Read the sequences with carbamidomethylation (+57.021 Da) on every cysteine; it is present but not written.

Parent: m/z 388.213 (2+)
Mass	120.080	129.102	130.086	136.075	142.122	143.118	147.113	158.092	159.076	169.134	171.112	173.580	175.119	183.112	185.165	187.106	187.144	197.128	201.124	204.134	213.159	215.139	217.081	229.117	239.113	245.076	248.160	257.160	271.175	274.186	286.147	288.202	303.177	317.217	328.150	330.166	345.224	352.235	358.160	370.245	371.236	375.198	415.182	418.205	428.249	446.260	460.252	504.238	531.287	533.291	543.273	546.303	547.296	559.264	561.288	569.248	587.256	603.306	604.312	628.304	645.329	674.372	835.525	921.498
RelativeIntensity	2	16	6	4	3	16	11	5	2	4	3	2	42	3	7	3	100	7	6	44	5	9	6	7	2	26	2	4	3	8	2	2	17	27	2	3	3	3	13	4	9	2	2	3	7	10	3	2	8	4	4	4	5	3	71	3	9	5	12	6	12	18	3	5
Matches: {"TLDEIGK": "99%"}
Modified residues: none
Elemental formula: C33H58N8O13
Monoisotopic mass: 774.4123 Da
Intensity explained: 64%
Bonds covered: 6 of 6
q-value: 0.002
Fragment annotation: 147.113 is y1 +K; 204.134 is y2 +G; 317.217 is y3 +I; 446.260 is y4 +E; 561.288 is y5 +D; 674.372 is y6 +L; 215.139 is b2 +TL; 330.166 is b3 +D; 129.102 is y1-H2O; 130.086 is y1-NH3; 187.106 is y2-NH3; 428.249 is y4-H2O; 543.273 is y5-H2O; 197.128 is b2-H2O; 187.144 is a2; 143.118 is int(IG-CO); 171.112 is int(IG); 201.124 is int(LD-CO); 217.081 is int(DE-CO); 229.117 is int(LD); 245.076 is int(DE); 358.160 is int(LDE); 415.182 is int(DEIG)

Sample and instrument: Taxonomy: Schaalia odontolytica. The sample: material: cell wall; medium: brain heart infusion (BHI) broth; time: 24 h growth; extract: mutanolysin-released cell wall proteins. Digestion protease: trypsin. The spectra were recorded on Orbitrap Fusion.